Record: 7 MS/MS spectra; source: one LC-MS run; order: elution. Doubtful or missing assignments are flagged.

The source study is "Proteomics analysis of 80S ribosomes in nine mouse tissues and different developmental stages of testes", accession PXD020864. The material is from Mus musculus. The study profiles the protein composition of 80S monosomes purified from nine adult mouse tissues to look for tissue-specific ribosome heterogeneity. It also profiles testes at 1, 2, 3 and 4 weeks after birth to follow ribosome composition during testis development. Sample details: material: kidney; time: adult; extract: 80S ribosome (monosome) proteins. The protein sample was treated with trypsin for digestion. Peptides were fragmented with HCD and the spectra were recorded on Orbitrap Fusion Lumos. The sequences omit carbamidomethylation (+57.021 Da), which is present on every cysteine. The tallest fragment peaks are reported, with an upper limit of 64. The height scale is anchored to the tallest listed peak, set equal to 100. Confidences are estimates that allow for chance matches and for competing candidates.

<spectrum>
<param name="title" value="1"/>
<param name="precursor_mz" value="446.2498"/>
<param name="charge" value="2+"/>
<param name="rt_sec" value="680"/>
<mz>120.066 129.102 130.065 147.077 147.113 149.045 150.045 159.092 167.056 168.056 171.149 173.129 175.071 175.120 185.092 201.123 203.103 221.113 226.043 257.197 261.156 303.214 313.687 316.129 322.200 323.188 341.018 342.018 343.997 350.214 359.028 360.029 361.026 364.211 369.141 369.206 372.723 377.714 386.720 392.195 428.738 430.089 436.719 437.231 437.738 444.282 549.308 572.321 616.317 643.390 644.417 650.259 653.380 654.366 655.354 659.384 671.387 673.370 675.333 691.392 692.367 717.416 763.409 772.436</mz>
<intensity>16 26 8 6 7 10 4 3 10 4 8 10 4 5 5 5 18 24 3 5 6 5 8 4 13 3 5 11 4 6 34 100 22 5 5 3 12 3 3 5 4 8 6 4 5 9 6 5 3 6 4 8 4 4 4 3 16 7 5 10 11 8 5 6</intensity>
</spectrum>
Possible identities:
- KKEWVTT (0.99)
Order not fixed by the main ion series: E3-W4
Fragment annotation: 221.11 is y2 | 203.10 is y2-H2O | 671.39 is b5 | 120.07 is y1 | 643.39 is a5 | 772.44 is b6 | 437.74 is prec-NH3++ | 572.32 is b4 | 257.20 is b2 | 653.38 is b5-H2O | 654.37 is b5-NH3 | 386.72 is b6++ | 377.71 is b6-H2O++ | 159.09 is Imm-W

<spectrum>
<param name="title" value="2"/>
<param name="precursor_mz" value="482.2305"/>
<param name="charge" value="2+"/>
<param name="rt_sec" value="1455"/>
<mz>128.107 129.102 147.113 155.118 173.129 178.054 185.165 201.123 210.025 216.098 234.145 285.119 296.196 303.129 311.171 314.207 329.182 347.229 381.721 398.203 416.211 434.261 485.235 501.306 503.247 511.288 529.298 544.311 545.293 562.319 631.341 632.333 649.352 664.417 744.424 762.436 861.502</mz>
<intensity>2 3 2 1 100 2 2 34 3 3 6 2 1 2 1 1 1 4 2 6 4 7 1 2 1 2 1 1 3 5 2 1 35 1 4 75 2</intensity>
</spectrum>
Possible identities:
- MTLEDAQR (0.60)
Fragment annotation: no assignments

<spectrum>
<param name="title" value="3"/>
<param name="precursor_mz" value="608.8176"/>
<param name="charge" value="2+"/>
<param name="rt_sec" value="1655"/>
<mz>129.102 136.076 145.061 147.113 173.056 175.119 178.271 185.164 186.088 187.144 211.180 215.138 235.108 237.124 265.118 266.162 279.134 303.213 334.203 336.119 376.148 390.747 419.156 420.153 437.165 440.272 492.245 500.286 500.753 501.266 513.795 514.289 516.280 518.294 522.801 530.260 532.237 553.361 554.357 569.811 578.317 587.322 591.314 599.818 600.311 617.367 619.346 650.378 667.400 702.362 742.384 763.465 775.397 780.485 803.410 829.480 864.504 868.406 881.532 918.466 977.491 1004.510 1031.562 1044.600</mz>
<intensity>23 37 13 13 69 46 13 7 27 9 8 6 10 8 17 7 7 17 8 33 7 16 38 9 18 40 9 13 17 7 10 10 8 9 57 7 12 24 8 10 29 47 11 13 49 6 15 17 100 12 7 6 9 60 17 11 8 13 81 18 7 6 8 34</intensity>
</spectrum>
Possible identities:
- ANIDWVKENK (0.90)
Order not fixed by the main ion series: A1-N2, D4-W5, K7-N9
Fragment annotation: 600.31 is prec-NH3++ | 186.09 is b2 | 129.10 is y1-H2O | 918.47 is y7 | 500.29 is y4-H2O | 599.82 is prec-H2O++ | 147.11 is y1 | 518.29 is y4 | 1031.56 is y8 | 516.28 is y8++ | 501.27 is y4-NH3 | 617.37 is y5

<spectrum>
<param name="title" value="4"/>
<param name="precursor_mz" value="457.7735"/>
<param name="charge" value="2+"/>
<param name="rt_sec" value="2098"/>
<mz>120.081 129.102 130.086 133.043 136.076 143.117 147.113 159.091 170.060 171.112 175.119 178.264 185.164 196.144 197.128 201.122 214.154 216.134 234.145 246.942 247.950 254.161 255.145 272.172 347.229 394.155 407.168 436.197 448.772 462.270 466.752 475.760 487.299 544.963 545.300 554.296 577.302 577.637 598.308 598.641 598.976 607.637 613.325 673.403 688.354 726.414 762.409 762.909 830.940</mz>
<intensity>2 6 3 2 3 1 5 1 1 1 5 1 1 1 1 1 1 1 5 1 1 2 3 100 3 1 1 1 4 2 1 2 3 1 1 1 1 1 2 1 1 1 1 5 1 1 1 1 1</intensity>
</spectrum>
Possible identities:
- QLSVAQLR (0.90)
Order not fixed by the main ion series: Q1-L2, S3-V4, A5-L7
Fragment annotation: 175.12 is y1 | 673.40 is y6 | 448.77 is prec-H2O++ | 487.30 is y4 | 214.15 is a2

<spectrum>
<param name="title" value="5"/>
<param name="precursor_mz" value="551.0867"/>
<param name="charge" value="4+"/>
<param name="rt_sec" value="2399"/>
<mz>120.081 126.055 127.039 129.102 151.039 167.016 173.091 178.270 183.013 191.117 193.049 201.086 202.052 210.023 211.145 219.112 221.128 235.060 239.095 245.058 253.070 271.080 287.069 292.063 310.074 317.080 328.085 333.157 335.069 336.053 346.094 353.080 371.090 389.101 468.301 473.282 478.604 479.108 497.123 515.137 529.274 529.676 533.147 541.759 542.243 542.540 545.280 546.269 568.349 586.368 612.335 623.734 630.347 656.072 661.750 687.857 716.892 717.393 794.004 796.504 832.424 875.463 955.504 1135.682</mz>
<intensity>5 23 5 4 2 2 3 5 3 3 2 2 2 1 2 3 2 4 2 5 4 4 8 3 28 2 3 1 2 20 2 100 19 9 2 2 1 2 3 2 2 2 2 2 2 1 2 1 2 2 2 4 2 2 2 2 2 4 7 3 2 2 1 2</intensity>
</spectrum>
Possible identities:
- FANPGKPILKPNKPLILANR (0.90)
Order not fixed by the main ion series: F1-A2, P4-K6, P7-K10, P11-K13, P14-L15, L17-R20
Fragment annotation: 794.00 is y14++ | 120.08 is Imm-F | 623.73 is y17+++ | 191.12 is a2 | 219.11 is b2 | 796.50 is y7 | 1135.68 is y10 | 661.75 is y18+++ | 473.28 is y4 | 586.37 is y5 | 568.35 is y10++ | 529.68 is y14+++ | 333.16 is b3

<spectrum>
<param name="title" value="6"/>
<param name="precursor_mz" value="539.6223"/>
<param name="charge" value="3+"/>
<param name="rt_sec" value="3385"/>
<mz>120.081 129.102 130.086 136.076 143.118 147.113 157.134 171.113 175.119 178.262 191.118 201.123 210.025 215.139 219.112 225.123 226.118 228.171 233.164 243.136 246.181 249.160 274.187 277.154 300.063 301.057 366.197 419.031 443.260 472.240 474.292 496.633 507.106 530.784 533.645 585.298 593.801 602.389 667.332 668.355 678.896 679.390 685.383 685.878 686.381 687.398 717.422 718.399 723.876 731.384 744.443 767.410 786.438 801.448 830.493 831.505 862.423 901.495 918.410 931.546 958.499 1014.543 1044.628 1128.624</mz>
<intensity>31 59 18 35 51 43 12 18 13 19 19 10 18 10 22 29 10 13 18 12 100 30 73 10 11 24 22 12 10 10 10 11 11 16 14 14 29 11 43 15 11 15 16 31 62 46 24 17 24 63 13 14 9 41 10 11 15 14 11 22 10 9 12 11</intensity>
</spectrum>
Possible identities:
- GIIFNNGPTWKDVR (0.99)
Order not fixed by the main ion series: G1-I2, P8-D12
Fragment annotation: 274.19 is y2 | 143.12 is a2 | 667.33 is y11++ | 120.08 is Imm-F | 593.80 is y10++ | 723.88 is y12++ | 171.11 is b2 | 685.38 is y5-H2O | 901.50 is y7 | 175.12 is y1 | 958.50 is y8

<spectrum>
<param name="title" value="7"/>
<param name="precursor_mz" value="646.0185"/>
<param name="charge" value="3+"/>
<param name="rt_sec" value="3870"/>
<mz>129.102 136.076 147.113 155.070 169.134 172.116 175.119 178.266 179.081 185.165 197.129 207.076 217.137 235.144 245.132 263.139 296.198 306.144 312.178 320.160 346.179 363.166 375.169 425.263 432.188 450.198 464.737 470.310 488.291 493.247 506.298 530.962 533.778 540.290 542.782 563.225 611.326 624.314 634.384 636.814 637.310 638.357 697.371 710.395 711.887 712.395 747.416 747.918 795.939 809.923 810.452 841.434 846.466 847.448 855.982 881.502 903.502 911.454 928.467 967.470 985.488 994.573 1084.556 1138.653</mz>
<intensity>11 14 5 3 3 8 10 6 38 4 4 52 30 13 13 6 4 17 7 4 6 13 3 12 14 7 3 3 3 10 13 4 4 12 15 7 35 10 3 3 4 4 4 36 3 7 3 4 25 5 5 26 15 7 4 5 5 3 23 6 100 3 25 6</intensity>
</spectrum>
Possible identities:
- MLTPAFHYDILKPYVK (0.99)
Order not fixed by the main ion series: M1-L2, D9-L11, P13-V15
Fragment annotation: 217.14 is a2 | 795.94 is y13++ | 846.47 is y14++ | 136.08 is Imm-Y | 506.30 is y4 | 245.13 is b2 | 129.10 is y1-H2O | 1138.65 is y9 | 346.18 is b3 | 147.11 is y1 | 638.36 is y10++ | 747.92 is y12++ 13C | 530.96 is y13+++ | 634.38 is y5 | 711.89 is y11++ | 488.29 is y8++ | 747.42 is y12++